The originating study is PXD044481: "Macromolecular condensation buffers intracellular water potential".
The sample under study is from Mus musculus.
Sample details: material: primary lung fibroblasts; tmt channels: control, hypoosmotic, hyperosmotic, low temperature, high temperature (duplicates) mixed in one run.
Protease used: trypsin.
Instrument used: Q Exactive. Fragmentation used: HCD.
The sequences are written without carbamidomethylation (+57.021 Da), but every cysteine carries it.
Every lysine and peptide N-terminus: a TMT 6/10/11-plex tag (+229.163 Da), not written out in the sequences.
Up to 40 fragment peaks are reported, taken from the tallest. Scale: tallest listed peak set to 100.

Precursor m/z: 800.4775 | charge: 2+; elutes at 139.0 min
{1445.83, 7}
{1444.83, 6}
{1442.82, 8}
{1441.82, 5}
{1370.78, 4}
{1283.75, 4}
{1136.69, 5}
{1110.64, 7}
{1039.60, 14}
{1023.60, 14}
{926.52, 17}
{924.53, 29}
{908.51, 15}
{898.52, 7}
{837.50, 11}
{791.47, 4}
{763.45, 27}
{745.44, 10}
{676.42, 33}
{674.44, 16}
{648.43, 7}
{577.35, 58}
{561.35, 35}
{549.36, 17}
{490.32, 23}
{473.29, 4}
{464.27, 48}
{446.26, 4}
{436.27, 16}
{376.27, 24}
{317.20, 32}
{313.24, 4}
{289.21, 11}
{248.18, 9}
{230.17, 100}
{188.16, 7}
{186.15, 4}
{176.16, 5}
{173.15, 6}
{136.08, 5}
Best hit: SFLVSYIANK (prob. 0.99)
Modifications: only the fixed ones
Formula: C70[13C]8H124N14[15N]2O19
Precursor error: -2.1 ppm
Bonds covered: 9 of 9
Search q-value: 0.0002
Protein: Glutamine--tRNA ligase (Qars1, Q8BML9)
Protein positions: 70-79
Taxon: Mus musculus
Observed mass: 1598.940 Da
Order not shown by the fragments: none
Explained peaks:
Y immonium	136.08
whole tag	230.17
a1	289.21
b1	317.20
y1	376.27
a2	436.27
b2-18	446.26
b2	464.27
y2-17	473.29
y2	490.32
a3	549.36
y3	561.35
b3	577.35
a4	648.43
y4	674.44
b4	676.42
b5-18	745.44
b5	763.45
p-18^2	791.47
y5	837.50
a6	898.52
b6-18	908.51
y6	924.53
b6	926.52
y7	1023.60
b7	1039.60
b8	1110.64
y8	1136.69
y9	1283.75